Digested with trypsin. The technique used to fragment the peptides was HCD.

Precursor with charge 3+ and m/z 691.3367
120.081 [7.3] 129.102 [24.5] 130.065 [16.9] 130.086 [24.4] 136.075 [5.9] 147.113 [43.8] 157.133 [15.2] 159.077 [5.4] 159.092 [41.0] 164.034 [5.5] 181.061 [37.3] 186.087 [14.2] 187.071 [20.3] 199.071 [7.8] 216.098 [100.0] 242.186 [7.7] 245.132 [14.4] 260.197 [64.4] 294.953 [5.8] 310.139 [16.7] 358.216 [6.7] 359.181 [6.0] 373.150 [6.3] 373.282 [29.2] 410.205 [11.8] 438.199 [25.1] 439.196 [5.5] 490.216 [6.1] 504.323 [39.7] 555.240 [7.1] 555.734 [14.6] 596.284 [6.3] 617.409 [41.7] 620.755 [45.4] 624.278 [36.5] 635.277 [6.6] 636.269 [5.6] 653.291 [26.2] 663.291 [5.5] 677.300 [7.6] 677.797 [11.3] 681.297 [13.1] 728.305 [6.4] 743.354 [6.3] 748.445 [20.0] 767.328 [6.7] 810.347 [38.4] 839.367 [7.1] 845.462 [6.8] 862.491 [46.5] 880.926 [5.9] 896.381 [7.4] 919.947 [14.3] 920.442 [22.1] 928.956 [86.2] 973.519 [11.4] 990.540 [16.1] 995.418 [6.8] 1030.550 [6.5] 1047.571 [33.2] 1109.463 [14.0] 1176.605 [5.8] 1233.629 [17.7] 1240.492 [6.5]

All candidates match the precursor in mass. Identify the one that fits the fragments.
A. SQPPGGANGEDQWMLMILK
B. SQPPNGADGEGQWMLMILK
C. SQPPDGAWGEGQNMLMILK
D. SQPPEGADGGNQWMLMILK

The peptide is SQPPDGAWGEGQNMLMILK (C). Matches (b and y ions) = 9 for A, 10 for B, 17 for C and 13 for D.

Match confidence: 99%
Annotated peaks: 147.113 -> y1; 260.197 -> y2; 373.282 -> y3; 504.323 -> y4; 617.409 -> y5; 748.445 -> y6; 862.491 -> y7; 990.540 -> y8; 1047.571 -> y9; 1176.605 -> y10; 1233.629 -> y11; 928.956 -> y17++; 216.098 -> b2; 410.205 -> b4; 653.291 -> b7; 839.367 -> b8; 896.381 -> b9; 129.102 -> y1-H2O; 130.086 -> y1-NH3; 242.186 -> y2-H2O; 845.462 -> y7-NH3; 973.519 -> y8-NH3; 1030.550 -> y9-NH3; 919.947 -> y17-H2O++; 920.442 -> y17-NH3++; 199.071 -> b2-NH3; 635.277 -> b7-H2O; 636.269 -> b7-NH3; 159.077 -> GE-CO internal; 186.087 -> GQ internal; 187.071 -> GE internal; 245.132 -> ML internal; 310.139 -> PPD internal; 358.216 -> LMI internal; 373.150 -> WGE internal; 438.199 -> QPPD internal; 490.216 -> NMLM internal; 624.278 -> PPDGAW internal; 159.092 -> Imm-W